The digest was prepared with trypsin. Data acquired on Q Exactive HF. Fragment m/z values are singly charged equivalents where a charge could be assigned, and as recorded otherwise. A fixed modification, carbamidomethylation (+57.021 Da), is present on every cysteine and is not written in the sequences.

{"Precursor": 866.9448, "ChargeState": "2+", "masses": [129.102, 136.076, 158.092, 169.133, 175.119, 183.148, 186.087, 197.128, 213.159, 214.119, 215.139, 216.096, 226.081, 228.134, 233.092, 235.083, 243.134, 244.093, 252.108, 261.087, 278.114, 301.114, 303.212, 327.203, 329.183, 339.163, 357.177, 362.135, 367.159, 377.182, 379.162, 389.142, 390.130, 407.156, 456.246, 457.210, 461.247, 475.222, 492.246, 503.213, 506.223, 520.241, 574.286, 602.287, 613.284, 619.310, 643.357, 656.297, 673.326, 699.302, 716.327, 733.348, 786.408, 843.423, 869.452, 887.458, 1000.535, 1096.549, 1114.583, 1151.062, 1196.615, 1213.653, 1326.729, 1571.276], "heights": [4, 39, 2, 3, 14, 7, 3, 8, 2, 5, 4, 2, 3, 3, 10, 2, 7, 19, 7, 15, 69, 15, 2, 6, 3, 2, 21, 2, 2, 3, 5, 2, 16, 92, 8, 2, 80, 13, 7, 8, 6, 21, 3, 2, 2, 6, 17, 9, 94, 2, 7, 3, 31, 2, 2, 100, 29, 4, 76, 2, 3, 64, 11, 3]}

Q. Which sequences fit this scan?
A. YNEIVNITLPDGTQR
ID confidence: 99%

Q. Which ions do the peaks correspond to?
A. y1 175.119 | y4 461.247 | y6 673.326 | y7 786.408 | y8 887.458 | y9 1000.535 | y10 1114.583 | y11 1213.653 | y12 1326.729 | b2 278.114 | b3 407.156 | b4 520.241 | b5 619.310 | b6 733.348 | y1-17 158.092 | y6-17 656.297 | y8-18 869.452 | b2-17 261.087 | b3-18 389.142 | b3-17 390.130 | b4-17 503.213 | b5-17 602.287 | b6-17 716.327 | a3 379.162 | a4 492.246 | int IT-18 197.128 | int IV 213.159 | int VN 214.119 | int IT 215.139 | int NE-28 216.096 | int NE-18 226.081 | int NI 228.134 | int EI 243.134 | int NE 244.093 | int IVN 327.203 | int NIT 329.183 | int NEI-18 339.163 | int NEI 357.177 | int NEIV 456.246 | imm Y 136.076

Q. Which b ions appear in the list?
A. b2, b3, b4, b5 and b6.

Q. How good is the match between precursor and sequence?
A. Using the theoretical m/z of 866.9469, one obtains an error of -2.4 ppm.